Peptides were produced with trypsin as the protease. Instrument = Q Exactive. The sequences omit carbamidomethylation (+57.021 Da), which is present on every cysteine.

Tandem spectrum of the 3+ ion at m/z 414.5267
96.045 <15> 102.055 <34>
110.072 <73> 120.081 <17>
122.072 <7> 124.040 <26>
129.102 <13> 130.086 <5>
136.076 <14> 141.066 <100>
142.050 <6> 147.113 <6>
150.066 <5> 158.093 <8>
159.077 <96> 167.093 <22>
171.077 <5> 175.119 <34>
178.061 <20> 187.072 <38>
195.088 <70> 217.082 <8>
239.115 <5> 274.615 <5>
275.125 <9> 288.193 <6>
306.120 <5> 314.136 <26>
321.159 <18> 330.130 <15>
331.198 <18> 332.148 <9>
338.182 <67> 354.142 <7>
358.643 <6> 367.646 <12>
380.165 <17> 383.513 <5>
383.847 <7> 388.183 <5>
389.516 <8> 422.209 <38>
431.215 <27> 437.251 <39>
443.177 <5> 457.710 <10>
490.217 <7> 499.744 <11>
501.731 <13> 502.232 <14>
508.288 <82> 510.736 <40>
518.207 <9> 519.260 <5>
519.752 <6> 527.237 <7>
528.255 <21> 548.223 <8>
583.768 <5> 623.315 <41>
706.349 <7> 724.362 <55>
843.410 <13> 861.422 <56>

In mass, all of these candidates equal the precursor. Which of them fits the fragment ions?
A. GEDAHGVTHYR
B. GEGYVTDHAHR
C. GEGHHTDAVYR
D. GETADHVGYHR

C, peptide GEGHHTDAVYR. Compare the matched b and y ions: 4 for A, 4 for B, 13 for C and 4 for D.

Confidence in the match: 99%
Peak annotations:
| m/z | ion |
|---|---|
| 175.119 | y1 +R |
| 338.182 | y2 +Y |
| 437.251 | y3 +V |
| 508.288 | y4 +A |
| 623.315 | y5 +D |
| 724.362 | y6 +T |
| 861.422 | y7 +H |
| 431.215 | y7²⁺ |
| 499.744 | y8²⁺ +H |
| 528.255 | y9²⁺ +G |
| 187.072 | b2 +GE |
| 518.207 | b5 +GHH |
| 367.646 | b7²⁺ +TD |
| 158.093 | y1-NH3 |
| 321.159 | y2-NH3 |
| 706.349 | y6-H2O |
| 843.410 | y7-H2O |
| 422.209 | y7-H2O²⁺ |
| 583.768 | y10-H2O²⁺ |
| 358.643 | b7-H2O²⁺ |
| 159.077 | a2 |
| 490.217 | a5 |
| 167.093 | int. GH-CO |
| 195.088 | int. GH |
| 217.082 | int. TD |
| 239.115 | int. HT |
| 275.125 | int. HH |
| 332.148 | int. GHH |
| 354.142 | int. HTD |
| 102.055 | E immonium |
| 110.072 | H immonium |
| 136.076 | Y immonium |